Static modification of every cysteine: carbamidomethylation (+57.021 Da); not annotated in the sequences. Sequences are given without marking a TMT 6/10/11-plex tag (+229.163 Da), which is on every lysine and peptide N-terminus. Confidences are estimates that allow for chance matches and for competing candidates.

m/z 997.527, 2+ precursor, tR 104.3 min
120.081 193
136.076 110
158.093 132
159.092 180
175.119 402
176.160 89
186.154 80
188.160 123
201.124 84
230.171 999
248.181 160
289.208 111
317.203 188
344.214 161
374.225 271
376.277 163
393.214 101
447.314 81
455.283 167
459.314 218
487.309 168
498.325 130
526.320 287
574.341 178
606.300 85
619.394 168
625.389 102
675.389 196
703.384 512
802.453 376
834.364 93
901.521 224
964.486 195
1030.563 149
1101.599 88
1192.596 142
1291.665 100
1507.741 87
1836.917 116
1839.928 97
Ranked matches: {"SGLSEVVEASSLSWGTR": "near certain, 99%"}
Mods: only the fixed ones; Formula: C83[13C]4H141N22[15N]O30; Calculated mass: 1993.0319 Da; Intensity explained: 68%; Source protein: Vesicle transport protein SFT2B (Sft2d2, Q8VD57); Organism: Mus musculus; Residues whose order the peaks leave open: S10-L12, S13-T16
Annotated peaks: [(175.119, "y1"), (606.300, "y5"), (964.486, "y9"), (1192.596, "y11"), (1291.665, "y12"), (1507.741, "y14"), (317.203, "b1"), (374.225, "b2"), (487.309, "b3"), (574.341, "b4"), (703.384, "b5"), (802.453, "b6"), (901.521, "b7"), (1030.563, "b8"), (1101.599, "b9"), (158.093, "y1-NH3"), (289.208, "a1"), (459.314, "a3"), (675.389, "a5"), (201.124, "internal-LS"), (159.092, "immonium W"), (230.171, "whole tag")]

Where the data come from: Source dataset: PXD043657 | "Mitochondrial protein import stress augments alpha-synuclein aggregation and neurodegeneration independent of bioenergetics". The sample was prepared from Mus musculus. Sample details: material: spinal cord, Triton X-100 insoluble fraction; extract: 0.5% Triton X-100 insoluble fraction. Enzyme: trypsin. The instrument in this experiment was Orbitrap Fusion Lumos.